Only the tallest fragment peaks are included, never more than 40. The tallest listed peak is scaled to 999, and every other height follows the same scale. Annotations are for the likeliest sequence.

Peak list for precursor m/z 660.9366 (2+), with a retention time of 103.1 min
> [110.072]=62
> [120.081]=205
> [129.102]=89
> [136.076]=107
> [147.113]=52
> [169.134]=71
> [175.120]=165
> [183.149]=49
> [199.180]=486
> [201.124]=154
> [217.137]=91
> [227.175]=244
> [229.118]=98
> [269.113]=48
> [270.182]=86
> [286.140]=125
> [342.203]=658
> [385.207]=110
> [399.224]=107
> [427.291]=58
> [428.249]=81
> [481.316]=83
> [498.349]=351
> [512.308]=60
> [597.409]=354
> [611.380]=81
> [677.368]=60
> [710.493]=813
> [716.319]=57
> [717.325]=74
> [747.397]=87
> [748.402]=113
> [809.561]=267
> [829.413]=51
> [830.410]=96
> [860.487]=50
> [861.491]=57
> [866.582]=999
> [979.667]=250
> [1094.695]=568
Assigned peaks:
y1	175.120
y5	597.409
y6	710.493
y7	809.561
y8	866.582
y9	979.667
y10	1094.695
b2	227.175
b3	342.203
b5	512.308
b6	611.380
y4-NH3	481.316
a2	199.180
int(LD-CO)	201.124
int(LD)	229.118
int(LGV)	270.182
int(DLG)	286.140
int(DLGV)	385.207
int(LDLG)	399.224
Candidate peptides:
#1 LLDLGVLVPLLR	99%
Calculated mass: 1319.8541 Da; Share of listed intensity explained: 75%; Bonds covered: 7 of 11; Protein match: Carbohydrate sulfotransferase 7 (CHST7, Q9NS84); Protein positions: 254-265; Precursor neutral mass: 1319.859 Da

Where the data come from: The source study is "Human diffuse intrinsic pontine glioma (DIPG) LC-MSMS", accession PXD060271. The sample was sourced from Homo sapiens. Sample conditions: material: cells; extract: anti-Flag immunoprecipitation. Proteolysis: trypsin. Instrument: Q Exactive HF, HCD.